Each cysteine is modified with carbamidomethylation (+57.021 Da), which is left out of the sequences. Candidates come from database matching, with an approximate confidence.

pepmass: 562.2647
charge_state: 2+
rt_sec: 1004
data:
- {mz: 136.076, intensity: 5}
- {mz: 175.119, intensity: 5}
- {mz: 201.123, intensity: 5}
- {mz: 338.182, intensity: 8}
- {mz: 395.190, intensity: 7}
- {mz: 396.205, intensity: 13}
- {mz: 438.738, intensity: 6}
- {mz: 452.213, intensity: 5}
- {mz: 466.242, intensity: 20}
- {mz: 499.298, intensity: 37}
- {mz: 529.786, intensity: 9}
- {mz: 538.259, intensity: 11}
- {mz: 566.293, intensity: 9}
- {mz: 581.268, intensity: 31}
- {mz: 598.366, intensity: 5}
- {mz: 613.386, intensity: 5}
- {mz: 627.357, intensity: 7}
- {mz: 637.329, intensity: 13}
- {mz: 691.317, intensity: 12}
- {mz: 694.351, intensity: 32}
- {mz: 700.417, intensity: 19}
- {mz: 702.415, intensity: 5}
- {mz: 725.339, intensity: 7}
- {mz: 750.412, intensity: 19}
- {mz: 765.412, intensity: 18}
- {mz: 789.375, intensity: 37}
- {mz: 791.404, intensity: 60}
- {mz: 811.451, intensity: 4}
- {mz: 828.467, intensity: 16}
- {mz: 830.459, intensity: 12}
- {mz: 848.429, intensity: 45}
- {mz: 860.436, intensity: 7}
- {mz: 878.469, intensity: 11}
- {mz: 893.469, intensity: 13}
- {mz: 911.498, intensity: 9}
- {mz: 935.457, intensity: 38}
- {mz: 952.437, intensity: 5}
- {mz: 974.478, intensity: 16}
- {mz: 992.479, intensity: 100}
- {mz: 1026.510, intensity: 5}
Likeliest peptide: MGSGPLDQYR - 0.99
Mods: none
Mass error: +1.8 ppm
Bonds covered: 9 of 9
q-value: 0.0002
Source protein: ACT domain-containing protein (PPAR00522_LOCUS12570, A0A7S0V0Y4)
Protein positions: 681-690
Explained peaks: 136.076 -> imm. Y; 175.119 -> y1; 338.182 -> y2; 396.205 -> y6(2+); 466.242 -> y3; 581.268 -> y4; 694.351 -> y5; 791.404 -> y6; 848.429 -> y7; 935.457 -> y8; 974.478 -> y9-H2O; 992.479 -> y9

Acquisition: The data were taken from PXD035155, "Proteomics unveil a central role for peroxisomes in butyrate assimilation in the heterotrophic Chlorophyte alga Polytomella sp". This sample is of Polytomella sp. SAG 198.80 origin. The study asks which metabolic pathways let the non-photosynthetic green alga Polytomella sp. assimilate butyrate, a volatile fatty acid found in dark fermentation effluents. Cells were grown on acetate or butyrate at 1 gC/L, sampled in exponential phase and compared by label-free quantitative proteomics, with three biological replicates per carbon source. Sample conditions: strain: SAG 198.80; material: cells; medium: HBP medium with butyrate (1 gC/L); time: exponential growth phase. Cleavage enzyme: trypsin. Acquired on Q Exactive HF.